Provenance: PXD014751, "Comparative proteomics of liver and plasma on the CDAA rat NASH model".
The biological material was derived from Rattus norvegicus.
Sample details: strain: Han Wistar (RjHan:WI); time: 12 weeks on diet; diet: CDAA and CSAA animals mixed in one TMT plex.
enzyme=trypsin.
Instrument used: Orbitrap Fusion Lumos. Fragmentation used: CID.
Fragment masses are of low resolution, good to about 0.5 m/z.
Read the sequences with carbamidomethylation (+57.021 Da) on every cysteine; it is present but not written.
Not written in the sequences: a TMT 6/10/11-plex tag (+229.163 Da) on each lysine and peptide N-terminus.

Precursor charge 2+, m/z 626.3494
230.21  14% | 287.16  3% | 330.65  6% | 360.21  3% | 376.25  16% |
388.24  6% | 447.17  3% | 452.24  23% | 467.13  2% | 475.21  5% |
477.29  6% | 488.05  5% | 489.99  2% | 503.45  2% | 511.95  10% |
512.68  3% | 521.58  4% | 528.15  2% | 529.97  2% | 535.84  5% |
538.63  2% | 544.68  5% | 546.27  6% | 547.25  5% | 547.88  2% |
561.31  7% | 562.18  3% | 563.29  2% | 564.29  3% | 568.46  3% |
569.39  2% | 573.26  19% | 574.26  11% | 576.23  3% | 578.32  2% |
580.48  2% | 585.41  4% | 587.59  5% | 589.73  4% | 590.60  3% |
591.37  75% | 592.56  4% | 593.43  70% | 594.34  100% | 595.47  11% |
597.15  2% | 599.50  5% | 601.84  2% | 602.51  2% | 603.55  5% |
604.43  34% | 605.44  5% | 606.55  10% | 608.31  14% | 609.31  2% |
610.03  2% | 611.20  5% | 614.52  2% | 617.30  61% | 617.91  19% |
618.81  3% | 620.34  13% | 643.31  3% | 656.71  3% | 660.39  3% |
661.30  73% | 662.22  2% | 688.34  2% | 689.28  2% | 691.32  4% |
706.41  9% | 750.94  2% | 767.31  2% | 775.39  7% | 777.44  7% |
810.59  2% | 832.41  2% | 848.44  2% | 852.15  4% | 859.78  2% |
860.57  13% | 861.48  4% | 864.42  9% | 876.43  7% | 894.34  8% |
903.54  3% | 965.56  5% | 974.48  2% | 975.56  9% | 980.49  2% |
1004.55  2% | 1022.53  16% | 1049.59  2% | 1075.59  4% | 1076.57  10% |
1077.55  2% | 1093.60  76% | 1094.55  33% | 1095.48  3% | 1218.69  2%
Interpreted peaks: 287.16 [b1]; 360.21 [a2]; 376.25 [y1]; 388.24 [b2]; 447.17 [a3]; 475.21 [b3]; 477.29 [y2]; 546.27 [b4]; 573.26 [y3-H2O]; 591.37 [y3]; 592.56 [y3+i]; 617.30 [precursor-H2O^2]; 643.31 [b5-H2O]; 661.30 [b5]; 662.22 [b5+i]; 706.41 [y4]; 775.39 [b6]; 777.44 [y5]; 848.44 [a7]; 864.42 [y6]; 876.43 [b7]; 965.56 [y7]
Leading candidate: GTSADNTK [99%]
PTMs: only the fixed ones; Calculated mass: 1250.6872 Da; Bonds covered: 7 of 7; Neutral mass: 1250.684 Da; Residues the ladder does not order: none